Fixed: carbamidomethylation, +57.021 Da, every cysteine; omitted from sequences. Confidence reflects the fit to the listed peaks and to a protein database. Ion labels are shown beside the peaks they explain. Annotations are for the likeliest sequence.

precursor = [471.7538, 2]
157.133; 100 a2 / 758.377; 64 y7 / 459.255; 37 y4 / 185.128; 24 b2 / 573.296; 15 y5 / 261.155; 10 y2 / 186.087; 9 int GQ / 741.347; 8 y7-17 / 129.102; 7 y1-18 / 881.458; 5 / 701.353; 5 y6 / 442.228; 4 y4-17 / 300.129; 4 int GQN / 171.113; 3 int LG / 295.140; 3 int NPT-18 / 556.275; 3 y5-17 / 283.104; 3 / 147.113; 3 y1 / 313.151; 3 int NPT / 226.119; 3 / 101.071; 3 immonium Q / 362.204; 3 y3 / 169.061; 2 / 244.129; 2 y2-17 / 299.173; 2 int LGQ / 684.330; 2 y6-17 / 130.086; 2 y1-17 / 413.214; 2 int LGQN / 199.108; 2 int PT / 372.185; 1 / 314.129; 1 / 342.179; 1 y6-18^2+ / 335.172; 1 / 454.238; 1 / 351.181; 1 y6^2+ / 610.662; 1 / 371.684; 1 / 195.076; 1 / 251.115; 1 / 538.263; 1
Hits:
1) ALGQNPTNK (99%)
Modified residues: none
Molecular formula: C39H67N13O14
Monoisotopic mass: 941.4930 Da
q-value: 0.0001
Order taken from the database: A1-L2

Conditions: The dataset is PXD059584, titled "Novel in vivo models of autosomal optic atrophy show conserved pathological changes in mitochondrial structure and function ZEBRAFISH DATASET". Derived from Danio rerio. Conditions of this sample: material: larval heads. The protease used was trypsin. Instrument of acquisition: Q Exactive. Fragment peaks have been charge-reduced to 1+ wherever their charge could be determined.